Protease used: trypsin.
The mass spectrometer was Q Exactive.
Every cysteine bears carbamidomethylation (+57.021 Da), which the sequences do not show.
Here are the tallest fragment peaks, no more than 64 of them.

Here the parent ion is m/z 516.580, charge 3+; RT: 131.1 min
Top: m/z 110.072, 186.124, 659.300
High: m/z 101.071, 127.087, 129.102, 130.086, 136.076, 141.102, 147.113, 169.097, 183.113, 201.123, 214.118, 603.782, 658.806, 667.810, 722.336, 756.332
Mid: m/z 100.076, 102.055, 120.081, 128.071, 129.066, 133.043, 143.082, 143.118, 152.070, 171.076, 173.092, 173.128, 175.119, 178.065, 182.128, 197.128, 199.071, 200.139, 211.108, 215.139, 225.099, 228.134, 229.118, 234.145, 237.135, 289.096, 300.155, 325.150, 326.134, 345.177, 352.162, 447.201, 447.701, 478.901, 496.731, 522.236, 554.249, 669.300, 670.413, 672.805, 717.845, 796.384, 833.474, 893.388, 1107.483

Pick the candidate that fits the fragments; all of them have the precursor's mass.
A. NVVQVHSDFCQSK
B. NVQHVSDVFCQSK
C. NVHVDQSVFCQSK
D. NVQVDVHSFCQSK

D, that is, NVQVDVHSFCQSK. b and y ions matched in the spectrum: 8 for A, 7 for B, 6 for C and 13 for D.

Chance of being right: 99%
Identified fragments:
- a2, 186.124
- y11-NH3++, 659.300
- imm H, 110.072
- y11++, 667.810
- y1-H2O, 129.102
- y10++, 603.782
- y6, 756.332
- y1, 147.113
- y11-H2O++, 658.806
- b2, 214.118
- imm Q, 101.071
- y1-NH3, 130.086
- imm F, 120.081
- int. VQ-CO, 200.139
- b3-NH3, 325.150
- y7, 893.388
- imm C(cam), 133.043
- y9, 1107.483
- y5, 669.300
- y2, 234.145
- y8++, 496.731
- y7++, 447.201
- int. VQ, 228.134
- int. DVH, 352.162
- y9++, 554.249
- int. HS, 225.099
- y4, 522.236
- int. VH, 237.135
- y3-NH3, 345.177
- int. CQ, 289.096
- y3-NH3++, 173.092